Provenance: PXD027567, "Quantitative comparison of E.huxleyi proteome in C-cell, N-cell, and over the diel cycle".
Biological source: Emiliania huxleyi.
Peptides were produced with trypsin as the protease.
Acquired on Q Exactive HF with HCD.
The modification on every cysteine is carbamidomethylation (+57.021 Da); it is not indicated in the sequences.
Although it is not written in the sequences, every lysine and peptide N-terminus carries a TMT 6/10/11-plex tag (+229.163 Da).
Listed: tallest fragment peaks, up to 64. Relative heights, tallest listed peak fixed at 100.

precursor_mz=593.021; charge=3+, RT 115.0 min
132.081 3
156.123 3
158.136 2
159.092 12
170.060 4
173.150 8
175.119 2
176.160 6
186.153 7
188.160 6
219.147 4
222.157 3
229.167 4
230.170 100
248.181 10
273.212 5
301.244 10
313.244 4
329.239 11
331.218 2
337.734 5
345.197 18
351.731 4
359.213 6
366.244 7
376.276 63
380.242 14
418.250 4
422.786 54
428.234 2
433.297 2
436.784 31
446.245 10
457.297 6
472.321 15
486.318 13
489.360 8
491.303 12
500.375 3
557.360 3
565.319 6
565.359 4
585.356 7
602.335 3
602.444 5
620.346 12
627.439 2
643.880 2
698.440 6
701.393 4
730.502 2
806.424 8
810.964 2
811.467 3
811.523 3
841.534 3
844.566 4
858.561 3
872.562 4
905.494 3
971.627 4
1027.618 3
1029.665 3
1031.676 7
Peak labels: 376.28 [y1], 491.30 [y2], 620.35 [y3], 806.42 [y4], 905.49 [y5], 345.20 [b1], 351.73 [b2(2+)], 380.24 [b3(2+)], 872.56 [b4], 436.78 [b4(2+)], 971.63 [b5], 486.32 [b5(2+)], 643.88 [b7(2+)], 701.39 [b8(2+)], 602.34 [y3-18], 844.57 [a4], 627.44 [internal-KGLV], 159.09 [W immonium], 230.17 [intact tag]
Leading candidate: DKGLVWEDK - 99%
Modified residues: only the fixed ones | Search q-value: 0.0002 | Precursor neutral mass: 1776.041 Da